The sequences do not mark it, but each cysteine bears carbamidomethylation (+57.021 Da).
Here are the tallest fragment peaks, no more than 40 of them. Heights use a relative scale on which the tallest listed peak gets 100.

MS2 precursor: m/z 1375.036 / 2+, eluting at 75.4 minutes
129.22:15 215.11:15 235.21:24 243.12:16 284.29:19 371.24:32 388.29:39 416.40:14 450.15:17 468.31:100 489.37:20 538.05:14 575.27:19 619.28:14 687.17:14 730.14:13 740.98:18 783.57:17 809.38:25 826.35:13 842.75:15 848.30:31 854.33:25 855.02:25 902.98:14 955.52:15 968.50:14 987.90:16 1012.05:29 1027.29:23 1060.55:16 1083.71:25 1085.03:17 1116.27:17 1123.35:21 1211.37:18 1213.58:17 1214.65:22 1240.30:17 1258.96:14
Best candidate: ITS[+79.9663]QGDLEADGS[+79.9663]SDEETEQEPHSK - 30%; or ITS[+79.9663]QGDLEADGSS[+79.9663]DEETEQEPHSK - 25%; or ITSQGDLEADGS[+79.9663]S[+79.9663]DEETEQEPHSK - 20%
Positional isomers that this scan does not fully resolve.
Observed mass: 2748.057 Da
Identified fragments for the first candidate: 371.24 [y3 +HSK], 468.31 [y4 +P], 854.33 [y7 +EQE], 955.52 [y8 +T], 1213.58 [y10 +EE], 215.11 [b2 +IT], 129.22 [y1-H2O], 284.29 [b3-H3PO4], 826.35 [b8-H3PO4]

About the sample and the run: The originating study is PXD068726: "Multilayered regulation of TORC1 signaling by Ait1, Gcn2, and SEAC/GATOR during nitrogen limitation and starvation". In terms of species, the sample is from Saccharomyces cerevisiae. Digested with trypsin. What were the spectra measured on? Orbitrap Fusion Lumos. MS2 resolution: low (0.5 m/z tolerance).